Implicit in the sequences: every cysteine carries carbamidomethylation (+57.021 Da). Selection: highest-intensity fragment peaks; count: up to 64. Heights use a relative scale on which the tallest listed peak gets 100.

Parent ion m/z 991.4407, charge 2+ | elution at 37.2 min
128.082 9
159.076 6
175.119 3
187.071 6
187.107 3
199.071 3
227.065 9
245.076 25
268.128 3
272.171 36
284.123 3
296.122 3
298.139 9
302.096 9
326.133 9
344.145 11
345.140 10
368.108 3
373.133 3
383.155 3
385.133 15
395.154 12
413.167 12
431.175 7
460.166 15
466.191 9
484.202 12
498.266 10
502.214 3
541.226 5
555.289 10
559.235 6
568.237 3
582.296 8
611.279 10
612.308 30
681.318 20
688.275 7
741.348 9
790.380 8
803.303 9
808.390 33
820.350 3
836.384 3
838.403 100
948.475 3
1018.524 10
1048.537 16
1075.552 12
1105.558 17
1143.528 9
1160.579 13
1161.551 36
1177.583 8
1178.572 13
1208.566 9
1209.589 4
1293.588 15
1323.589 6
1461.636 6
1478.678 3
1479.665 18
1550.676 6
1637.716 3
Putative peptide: (carb)-DVSAGEDCGPLPEGGPEPR
Certainty: 0.90
Formula: C80H124N24O33S
Monoisotopic mass: 1980.8483 Da
Precursor mass error: +9.3 ppm
Matched intensity: 35%
Protein: Pro-opiomelanocortin (POMC, P01189)
Location: 106-124
Protein's organism: Homo sapiens
Ions assigned: 175.119 is y1, 272.171 is y2, 284.123 is int PEG, 302.096 is int GED, 345.140 is b3, 373.133 is int AGED, 498.266 is y4, 555.289 is y5, 612.308 is y6, 741.348 is y7, 838.403 is y8, 1048.537 is y10, 1105.558 is y11, 1637.716 is y16

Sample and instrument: The sample under study is from Homo sapiens. Fragmented by HCD.